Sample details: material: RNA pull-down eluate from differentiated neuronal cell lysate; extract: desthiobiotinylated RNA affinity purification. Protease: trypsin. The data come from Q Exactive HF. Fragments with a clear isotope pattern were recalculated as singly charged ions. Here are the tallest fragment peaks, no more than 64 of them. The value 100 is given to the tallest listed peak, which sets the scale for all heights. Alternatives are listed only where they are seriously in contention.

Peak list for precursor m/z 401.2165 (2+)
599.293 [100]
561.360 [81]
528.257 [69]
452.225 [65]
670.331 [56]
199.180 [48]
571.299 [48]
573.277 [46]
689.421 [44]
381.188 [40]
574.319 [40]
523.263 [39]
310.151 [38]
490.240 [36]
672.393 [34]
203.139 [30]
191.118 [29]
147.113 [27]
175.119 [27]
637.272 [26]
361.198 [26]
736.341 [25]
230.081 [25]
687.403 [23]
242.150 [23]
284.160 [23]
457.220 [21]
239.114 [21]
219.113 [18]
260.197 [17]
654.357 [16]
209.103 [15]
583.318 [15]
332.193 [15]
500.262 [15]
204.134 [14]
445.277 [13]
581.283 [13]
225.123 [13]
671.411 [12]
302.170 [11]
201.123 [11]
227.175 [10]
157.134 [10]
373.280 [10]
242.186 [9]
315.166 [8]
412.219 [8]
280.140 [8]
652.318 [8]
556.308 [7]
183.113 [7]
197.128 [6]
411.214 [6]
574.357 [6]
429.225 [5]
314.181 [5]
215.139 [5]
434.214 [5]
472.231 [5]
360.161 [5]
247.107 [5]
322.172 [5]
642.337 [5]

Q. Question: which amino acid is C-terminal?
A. Leucine or isoleucine, L/I.

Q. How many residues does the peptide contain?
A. It contains 8 residues.

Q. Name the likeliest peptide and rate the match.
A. FATHAAAL
Chance of being right: 99%

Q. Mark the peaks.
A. 191.118 [a2] | 203.139 [y2] | 219.113 [b2] | 280.140 [int. HAA] | 310.151 [int. ATH] | 381.188 [int. ATHA] | 429.225 [a4] | 457.220 [b4] | 500.262 [a5] | 528.257 [b5] | 571.299 [a6] | 581.283 [b6-H2O] | 583.318 [y6] | 599.293 [b6] | 642.337 [a7] | 652.318 [b7-H2O] | 654.357 [y7] | 670.331 [b7]

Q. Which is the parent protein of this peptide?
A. Splicing factor, proline- and glutamine-rich (Sfpq, Q8VIJ6), residues 358 to 365.